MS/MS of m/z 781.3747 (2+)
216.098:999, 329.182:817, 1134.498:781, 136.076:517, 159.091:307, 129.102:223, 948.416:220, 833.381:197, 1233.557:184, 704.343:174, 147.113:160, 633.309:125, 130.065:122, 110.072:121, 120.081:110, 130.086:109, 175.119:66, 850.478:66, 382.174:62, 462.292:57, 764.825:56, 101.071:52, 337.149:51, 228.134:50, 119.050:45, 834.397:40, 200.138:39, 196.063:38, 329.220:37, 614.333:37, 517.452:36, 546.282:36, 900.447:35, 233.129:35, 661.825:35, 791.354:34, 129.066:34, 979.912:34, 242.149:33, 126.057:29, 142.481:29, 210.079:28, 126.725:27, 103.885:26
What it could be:
- TNLVWDEASGQWR (firm, 99%)
Chemical formula: C69H100N20O22
Precursor mass error: +1.8 ppm
Intensity explained: 65%
Backbone bonds with an ion: 9 of 12
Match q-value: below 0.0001
From protein: Ribosome biogenesis regulatory protein homolog (Rrs1, Q9CYH6)
Protein positions: 129-141
Organism: Mus musculus
Explained peaks: 101.07 Q immonium, 159.09 W immonium, 175.12 y1, 200.14 int. NL-CO, 216.10 b2, 228.13 int. NL, 329.18 b3, 546.28 y4, 614.33 b5, 633.31 y5, 704.34 y6, 833.38 y7, 948.42 y8, 1134.50 y9, 1233.56 y10

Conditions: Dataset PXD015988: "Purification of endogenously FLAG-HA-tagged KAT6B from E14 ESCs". The material is from Mus musculus. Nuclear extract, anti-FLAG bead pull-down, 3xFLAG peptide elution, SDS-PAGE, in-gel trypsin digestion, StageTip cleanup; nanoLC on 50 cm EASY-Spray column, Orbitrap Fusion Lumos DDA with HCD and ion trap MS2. The proteins were cleaved with trypsin. The peptide ions were fragmented by HCD; the mass spectrometer was Orbitrap Fusion Lumos.